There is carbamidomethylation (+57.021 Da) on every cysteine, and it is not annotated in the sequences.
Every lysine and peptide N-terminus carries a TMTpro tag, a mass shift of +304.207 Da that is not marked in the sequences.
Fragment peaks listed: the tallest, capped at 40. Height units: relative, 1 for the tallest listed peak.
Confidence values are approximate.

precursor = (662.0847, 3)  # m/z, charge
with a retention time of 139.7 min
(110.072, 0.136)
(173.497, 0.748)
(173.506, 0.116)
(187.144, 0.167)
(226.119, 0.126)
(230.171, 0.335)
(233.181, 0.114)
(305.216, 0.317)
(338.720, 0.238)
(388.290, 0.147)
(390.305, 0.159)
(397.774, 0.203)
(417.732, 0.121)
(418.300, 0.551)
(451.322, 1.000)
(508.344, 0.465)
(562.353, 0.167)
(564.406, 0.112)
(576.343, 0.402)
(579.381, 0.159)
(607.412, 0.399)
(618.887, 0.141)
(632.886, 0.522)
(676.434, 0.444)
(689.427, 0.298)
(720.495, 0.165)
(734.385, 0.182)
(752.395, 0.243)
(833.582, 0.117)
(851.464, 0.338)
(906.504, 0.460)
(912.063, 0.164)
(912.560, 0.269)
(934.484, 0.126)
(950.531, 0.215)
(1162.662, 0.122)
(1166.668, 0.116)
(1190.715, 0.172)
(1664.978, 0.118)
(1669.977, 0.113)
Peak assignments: y1 = 451.322, y2 = 508.344, y3 = 607.412, y4 = 720.495, y5 = 833.582, y8 = 1190.715, b2++ = 397.774, b5++ = 576.343, b6++ = 632.886, b7++ = 689.427, intact tag = 305.216
Suggested sequence: GKPMELIVGK
Certainty: 99%
Modifications: only the fixed ones
Elemental formula: C72[13C]21H161N15[15N]6O22S
Precursor error: -2.5 ppm
Protein: AH receptor-interacting protein (Aip, O08915)
Position in protein: 57-66
Organism: Mus musculus
Neutral mass: 1983.232 Da
Residues the ladder does not order: G1-K2, P3-E5

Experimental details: Organism of origin: Mus musculus. Digestion: trypsin. Instrument: Orbitrap Fusion (fragmentation by HCD).